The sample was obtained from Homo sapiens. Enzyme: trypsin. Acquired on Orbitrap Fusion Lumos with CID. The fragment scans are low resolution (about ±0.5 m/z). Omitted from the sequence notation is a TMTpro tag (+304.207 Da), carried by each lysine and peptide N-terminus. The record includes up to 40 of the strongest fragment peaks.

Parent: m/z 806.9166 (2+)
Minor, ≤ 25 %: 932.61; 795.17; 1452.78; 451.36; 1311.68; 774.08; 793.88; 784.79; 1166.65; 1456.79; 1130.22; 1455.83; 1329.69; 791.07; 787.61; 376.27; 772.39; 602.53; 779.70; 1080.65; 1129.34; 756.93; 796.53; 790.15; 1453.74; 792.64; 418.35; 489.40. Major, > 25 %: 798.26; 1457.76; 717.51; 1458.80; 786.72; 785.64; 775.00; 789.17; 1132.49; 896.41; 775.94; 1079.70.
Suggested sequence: ALLDSQFSYQH
Conf.: 99%
Molecular formula: C67[13C]7H110N16[15N]2O22; Calculated mass: 1611.8218 Da; Explained intensity: 47%; Backbone bonds with an ion: 9 of 10; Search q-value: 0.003; Protein match: Eukaryotic translation initiation factor 3 subunit H (EIF3H, O15372); Position in protein: 132-142
Identified fragments: {"798.26": "prec-H2O^2", "1457.76": "b10", "717.51": "b4", "1458.80": "b10 iso1", "896.41": "y7", "1079.70": "b7", "932.61": "b6", "1311.68": "b9-H2O", "1166.65": "b8", "1329.69": "b9", "376.27": "b1", "602.53": "b3", "1080.65": "b7 iso1", "489.40": "b2"}